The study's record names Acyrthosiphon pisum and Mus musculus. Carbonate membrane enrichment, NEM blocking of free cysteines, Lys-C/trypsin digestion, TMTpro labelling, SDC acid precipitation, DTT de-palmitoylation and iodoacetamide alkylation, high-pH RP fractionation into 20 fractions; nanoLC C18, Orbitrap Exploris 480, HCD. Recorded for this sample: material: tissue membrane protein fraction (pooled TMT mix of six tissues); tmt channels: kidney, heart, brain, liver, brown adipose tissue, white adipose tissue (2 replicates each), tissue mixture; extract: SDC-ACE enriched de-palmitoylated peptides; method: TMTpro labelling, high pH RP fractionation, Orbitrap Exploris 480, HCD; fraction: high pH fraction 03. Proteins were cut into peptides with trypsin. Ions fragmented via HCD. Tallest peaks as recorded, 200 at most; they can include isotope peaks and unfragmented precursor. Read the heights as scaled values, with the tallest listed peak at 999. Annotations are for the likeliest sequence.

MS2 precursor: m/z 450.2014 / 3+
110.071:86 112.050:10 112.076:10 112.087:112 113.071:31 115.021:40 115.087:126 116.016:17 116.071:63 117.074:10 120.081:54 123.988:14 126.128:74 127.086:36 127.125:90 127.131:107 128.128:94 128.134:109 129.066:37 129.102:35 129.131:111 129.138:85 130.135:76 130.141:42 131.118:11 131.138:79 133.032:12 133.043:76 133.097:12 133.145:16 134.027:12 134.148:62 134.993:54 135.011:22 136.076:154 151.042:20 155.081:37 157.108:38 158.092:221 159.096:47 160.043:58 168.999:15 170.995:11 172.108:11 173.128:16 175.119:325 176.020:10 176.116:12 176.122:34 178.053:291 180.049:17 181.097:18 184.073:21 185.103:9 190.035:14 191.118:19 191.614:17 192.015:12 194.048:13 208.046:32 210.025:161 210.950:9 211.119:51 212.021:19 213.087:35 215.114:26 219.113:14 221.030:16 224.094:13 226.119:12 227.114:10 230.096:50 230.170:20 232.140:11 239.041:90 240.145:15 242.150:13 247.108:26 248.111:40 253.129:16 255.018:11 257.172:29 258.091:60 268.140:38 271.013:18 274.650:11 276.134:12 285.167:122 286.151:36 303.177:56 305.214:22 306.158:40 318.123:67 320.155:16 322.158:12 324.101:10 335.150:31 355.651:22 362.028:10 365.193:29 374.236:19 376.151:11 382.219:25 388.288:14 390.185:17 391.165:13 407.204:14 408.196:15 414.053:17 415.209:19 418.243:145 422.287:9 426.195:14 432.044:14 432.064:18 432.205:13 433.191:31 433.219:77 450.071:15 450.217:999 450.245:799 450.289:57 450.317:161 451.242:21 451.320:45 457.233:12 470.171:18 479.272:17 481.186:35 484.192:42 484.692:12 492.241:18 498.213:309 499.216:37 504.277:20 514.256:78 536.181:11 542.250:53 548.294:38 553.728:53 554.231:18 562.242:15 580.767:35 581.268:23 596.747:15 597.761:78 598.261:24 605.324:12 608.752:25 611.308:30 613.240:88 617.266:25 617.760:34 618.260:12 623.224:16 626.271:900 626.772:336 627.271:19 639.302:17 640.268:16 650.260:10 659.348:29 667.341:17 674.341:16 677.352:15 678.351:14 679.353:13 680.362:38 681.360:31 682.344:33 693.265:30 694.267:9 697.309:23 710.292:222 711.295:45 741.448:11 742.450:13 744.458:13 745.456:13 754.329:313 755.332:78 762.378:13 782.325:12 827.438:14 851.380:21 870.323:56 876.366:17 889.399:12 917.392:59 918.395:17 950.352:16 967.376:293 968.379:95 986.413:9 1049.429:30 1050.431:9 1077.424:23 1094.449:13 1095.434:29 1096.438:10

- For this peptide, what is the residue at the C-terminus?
  Arginine, written R.

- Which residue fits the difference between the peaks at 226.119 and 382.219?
  The spacing comes out at 156.100. That corresponds to arginine (R), residue mass 156.101.

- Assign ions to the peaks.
  y1 (175.119) | y2 (335.150) | y3 (498.213) | y4 (613.240) | y5 (710.292) | y5 2+ (355.651) | y6 (870.323) | y7 (967.376) | y7 2+ (484.192) | y8 2+ (562.242) | y9 2+ (597.761) | y10 2+ (626.271) | b2 (155.081) | b3 (226.119) | b4 (382.219) | b4 2+ (191.614) | b5 (479.272) | b6 (639.302) | b6 2+ (320.155) | b8 (851.380) | b8 2+ (426.195) | y1-H2O (157.108) | y1-NH3 (158.092) | y2-NH3 (318.123) | y3-NH3 (481.186) | y5-NH3 (693.265) | y7-NH3 (950.352) | y8-NH3 2+ (553.728) | y10-H2O 2+ (617.266) | y10-NH3 2+ (617.760) | b4-NH3 (365.193) | a2 (127.086) | a6 (611.308) | int. GA (129.066) | int. PD (213.087) | int. PC(+57.02)-CO (230.096) | int. PC(+57.02) (258.091) | int. GAR (285.167) | int. YC(+57.02) (324.101) | int. PDY (376.151) | int. PC(+57.02)PD (470.171) | int. C(+57.02)PDY (536.181) | imm(R-NH3) (112.087) | imm(C(cam)) (133.043) | imm(Y) (136.076) | y1-NH3 isotope (159.096) | y1 isotope (176.122) | y7 2+ isotope (484.692) | y3 isotope (499.216) | y8-NH3 2+ isotope (554.231) | y9 2+ isotope (598.261) | y10-NH3 2+ isotope (618.260) | y10 2+ isotope (626.772) | y10 2+ 2nd isotope (627.271) | y5-NH3 isotope (694.267) | y5 isotope (711.295) | y7 isotope (968.379)

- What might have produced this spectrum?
  PGARPC(+57.02)PDYC(+57.02)R
Probability correct: 99%